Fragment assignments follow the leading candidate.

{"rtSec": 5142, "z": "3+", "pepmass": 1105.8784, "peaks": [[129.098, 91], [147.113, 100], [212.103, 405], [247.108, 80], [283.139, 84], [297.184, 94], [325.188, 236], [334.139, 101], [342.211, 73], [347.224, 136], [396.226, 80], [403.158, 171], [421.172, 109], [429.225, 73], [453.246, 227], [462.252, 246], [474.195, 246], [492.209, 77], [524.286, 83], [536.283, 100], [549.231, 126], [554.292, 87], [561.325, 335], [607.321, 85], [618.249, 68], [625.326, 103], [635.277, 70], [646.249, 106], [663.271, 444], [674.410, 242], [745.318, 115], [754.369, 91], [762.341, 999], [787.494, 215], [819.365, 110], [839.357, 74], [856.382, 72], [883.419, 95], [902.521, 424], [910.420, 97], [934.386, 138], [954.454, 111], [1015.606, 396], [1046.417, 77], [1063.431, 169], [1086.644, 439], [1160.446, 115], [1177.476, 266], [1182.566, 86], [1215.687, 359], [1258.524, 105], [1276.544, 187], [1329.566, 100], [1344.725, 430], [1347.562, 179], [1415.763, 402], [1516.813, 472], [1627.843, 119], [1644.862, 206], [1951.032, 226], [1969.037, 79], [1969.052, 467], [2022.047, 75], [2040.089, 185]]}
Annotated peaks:
| m/z | ion |
|---|---|
| 147.113 | y1 +K |
| 462.252 | y4 +DSI |
| 561.325 | y5 +V |
| 674.410 | y6 +I |
| 787.494 | y7 +L |
| 902.521 | y8 +D |
| 1015.606 | y9 +L |
| 1086.644 | y10 +A |
| 1215.687 | y11 +E |
| 1344.725 | y12 +E |
| 1415.763 | y13 +A |
| 1516.813 | y14 +T |
| 1644.862 | y15 +Q |
| 1969.052 | y18 +PNI |
| 2040.089 | y19 +A |
| 247.108 | b2 +[Delta:H(2)C(2)]-YG |
| 334.139 | b3 +S |
| 421.172 | b4 +S |
| 492.209 | b5 +A |
| 549.231 | b6 +G |
| 663.271 | b7 +N |
| 762.341 | b8 +V |
| 819.365 | b9 +G |
| 934.386 | b10 +D |
| 1063.431 | b11 +E |
| 1177.476 | b13 +GG |
| 1276.544 | b14 +V |
| 1627.843 | y15-NH3 |
| 1951.032 | y18-H2O |
| 403.158 | b4-H2O |
| 474.195 | b5-H2O |
| 646.249 | b7-NH3 |
| 745.318 | b8-NH3 |
| 1046.417 | b11-NH3 |
| 1160.446 | b13-NH3 |
| 1258.524 | b14-H2O |
| 1329.566 | b15-H2O |
| 635.277 | a7 |
| 212.103 | PN internal |
| 283.139 | APN internal |
| 325.188 | PNI internal |
| 396.226 | APNI internal |
| 453.246 | PNIQ internal |
| 554.292 | PNIQT internal |
| 625.326 | PNIQTA internal |
Leading candidate: [Delta:H(2)C(2)]-YGSSAGNVGDEGGVAPNIQTAEEALDLIVDSIK
Est. probability: 0.75
Could also be: none close

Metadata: Digested with trypsin.